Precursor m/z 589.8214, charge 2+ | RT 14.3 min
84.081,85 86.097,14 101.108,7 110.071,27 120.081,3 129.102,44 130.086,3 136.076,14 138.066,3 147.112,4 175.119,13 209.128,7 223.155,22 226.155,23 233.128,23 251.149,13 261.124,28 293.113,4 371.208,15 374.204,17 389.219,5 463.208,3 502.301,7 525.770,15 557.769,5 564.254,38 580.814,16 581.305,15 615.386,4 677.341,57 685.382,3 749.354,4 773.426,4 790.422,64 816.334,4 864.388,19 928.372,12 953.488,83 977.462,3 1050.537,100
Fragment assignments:
- 175.12: y1 +R
- 463.21: y3 +QC(+57.02)
- 564.25: y4 +T
- 677.34: y5 +I
- 790.42: y6 +L
- 953.49: y7 +Y
- 1050.54: y8 +P
- 525.77: y8^2
- 226.16: b2 +KP
- 389.22: b3 +Y
- 502.30: b4 +L
- 615.39: b5 +I
- 209.13: b2-17
- 371.21: b3-18
- 101.11: a1
- 580.81: precursor-18^2
- 581.31: precursor-17^2
- 233.13: int(PY-28)
- 261.12: int(PY)
- 374.20: int(PYL)
- 84.08: K-17 immonium
- 86.10: L/I immonium
- 136.08: Y immonium
Putative peptide: KPYLITQC(+57.02)R 99%
PTMs: carbamidomethylation on C8
Calculated mass: 1177.6278 Da
Intensity explained: 78%
Cleavages seen: 7 of 8
From protein: Acetyl-CoA hydrolase (SMACR_09176, A0A8S8ZFY2)
Protein positions: 206-214

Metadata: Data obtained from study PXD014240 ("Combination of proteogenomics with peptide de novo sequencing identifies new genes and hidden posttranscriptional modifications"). The sample is from Sordaria macrospora. Recorded for this sample: strain: R19027 (wild type); genotype: wild type; genome: PRJNA391581; material: mycelium; time: 7 days; medium: BMM liquid medium; method: trypsin digestion, pH 8. Digestion: trypsin.